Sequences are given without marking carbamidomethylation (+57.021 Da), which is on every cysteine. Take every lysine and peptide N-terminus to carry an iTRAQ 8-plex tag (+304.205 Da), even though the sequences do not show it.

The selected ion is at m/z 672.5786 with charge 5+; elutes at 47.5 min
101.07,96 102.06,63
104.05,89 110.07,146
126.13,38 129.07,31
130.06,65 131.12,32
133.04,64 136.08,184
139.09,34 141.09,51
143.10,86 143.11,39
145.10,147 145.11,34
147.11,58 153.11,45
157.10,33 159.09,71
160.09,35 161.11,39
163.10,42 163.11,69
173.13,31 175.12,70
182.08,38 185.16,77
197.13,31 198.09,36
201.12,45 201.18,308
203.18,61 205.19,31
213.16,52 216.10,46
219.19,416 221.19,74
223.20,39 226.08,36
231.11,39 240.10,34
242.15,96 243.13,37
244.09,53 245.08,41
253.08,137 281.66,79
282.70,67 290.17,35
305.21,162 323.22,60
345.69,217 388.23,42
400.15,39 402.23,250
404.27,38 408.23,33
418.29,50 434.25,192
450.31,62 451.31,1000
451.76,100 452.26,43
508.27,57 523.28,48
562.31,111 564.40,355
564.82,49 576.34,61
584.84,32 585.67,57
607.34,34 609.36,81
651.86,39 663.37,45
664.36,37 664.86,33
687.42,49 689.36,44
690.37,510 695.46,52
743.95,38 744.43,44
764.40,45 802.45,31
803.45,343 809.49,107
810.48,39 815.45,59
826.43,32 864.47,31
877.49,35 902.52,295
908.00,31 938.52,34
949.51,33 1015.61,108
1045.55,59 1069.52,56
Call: EQQIVIQSSGGLSKDEIENMIK
Certainty: firm
Alternative assignments: none found
Mods: only the fixed ones | Formula: C124[13C]21H248N37[15N]3O47S | Intensity explained: 40% | Neutral mass: 3357.857 Da | Residues whose order the peaks leave open: Q7-L12, S13-I17, N19-M20
Peak labels:
m/z 451.31: y1
m/z 564.40: y2
m/z 282.70: y2^2+
m/z 809.49: y4
m/z 938.52: y5
m/z 908.00: y10^2+
m/z 434.25: b1
m/z 562.31: b2
m/z 690.37: b3
m/z 803.45: b4
m/z 902.52: b5
m/z 1015.61: b6
m/z 764.40: SKDE internal
m/z 101.07: immonium Q
m/z 102.06: immonium E
m/z 104.05: immonium M
m/z 305.21: intact tag

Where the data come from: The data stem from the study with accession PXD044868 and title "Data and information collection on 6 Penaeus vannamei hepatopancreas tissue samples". Source species: Penaeus vannamei. Conditions of this sample: material: hepatopancreas; treatment: white spot syndrome virus infection; time: 12 h post infection. Proteolysis was carried out with trypsin. Mass spectrometer: Q Exactive HF.